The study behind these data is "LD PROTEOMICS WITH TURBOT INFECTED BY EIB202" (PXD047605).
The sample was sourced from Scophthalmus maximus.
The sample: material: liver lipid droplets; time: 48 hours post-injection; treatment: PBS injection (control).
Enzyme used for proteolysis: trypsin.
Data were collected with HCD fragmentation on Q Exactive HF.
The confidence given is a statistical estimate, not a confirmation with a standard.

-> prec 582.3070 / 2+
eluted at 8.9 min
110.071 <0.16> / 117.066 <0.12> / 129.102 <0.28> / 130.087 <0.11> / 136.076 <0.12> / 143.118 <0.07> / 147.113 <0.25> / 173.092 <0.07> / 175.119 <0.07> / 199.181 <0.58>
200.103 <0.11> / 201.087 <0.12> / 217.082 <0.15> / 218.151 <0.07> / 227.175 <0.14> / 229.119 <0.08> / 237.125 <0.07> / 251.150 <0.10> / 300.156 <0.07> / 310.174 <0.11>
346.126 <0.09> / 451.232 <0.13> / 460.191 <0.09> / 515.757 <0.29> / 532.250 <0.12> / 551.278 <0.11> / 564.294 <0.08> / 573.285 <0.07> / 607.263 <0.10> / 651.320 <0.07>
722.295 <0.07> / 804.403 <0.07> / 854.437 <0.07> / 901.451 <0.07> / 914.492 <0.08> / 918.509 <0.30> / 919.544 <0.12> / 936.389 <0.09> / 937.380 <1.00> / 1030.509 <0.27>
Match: (cam)-STSTGHLIYK
How sure: 35%
Precursor neutral mass: 1162.599 Da
Labelled peaks: 147.113 y1, 310.174 y2, 918.509 y8, 854.437 b8, 129.102 y1-H2O, 130.087 y1-NH3, 117.066 a1, 110.071 imm H, 136.076 imm Y